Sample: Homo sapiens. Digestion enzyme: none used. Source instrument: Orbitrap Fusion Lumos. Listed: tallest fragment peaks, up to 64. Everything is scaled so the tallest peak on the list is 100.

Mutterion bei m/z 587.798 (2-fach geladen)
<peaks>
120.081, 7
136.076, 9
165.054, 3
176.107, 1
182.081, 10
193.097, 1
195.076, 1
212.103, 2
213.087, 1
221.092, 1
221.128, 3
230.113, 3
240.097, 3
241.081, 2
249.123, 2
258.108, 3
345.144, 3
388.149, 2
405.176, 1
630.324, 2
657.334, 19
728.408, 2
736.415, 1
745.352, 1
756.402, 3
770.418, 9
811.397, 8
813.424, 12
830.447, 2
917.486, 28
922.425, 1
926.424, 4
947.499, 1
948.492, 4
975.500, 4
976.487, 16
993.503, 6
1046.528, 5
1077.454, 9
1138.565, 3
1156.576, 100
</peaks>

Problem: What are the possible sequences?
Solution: QEFIRVGYY
Match probability: 99%
Other possibilities: n/a

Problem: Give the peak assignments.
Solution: y1 = 182.081, y2 = 345.144, y5 = 657.334, y6 = 770.418, y7 = 917.486, y8 = 1046.528, b2 = 258.108, b3 = 405.176, b7 = 830.447, b2-H2O = 240.097, b2-NH3 = 241.081, b3-NH3 = 388.149, b6-NH3 = 756.402, b7-NH3 = 813.424, b8-H2O = 975.500, b8-NH3 = 976.487, a2 = 230.113, GY-CO internal = 193.097, GY internal = 221.092, immonium F = 120.081, immonium Y = 136.076

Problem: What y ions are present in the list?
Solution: y1, y2, y5, y6, y7 and y8.

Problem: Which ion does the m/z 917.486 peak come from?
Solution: The peak at m/z 917.486 comes from y7, that is, the last 7 residues (FIRVGYY), charge 1+.

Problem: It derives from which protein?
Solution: Histone chaperone ASF1B (ASF1B, Q9NVP2), residues 104 to 112; number of other genes with the same peptide: 1.

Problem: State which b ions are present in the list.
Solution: b2, b3 and b7.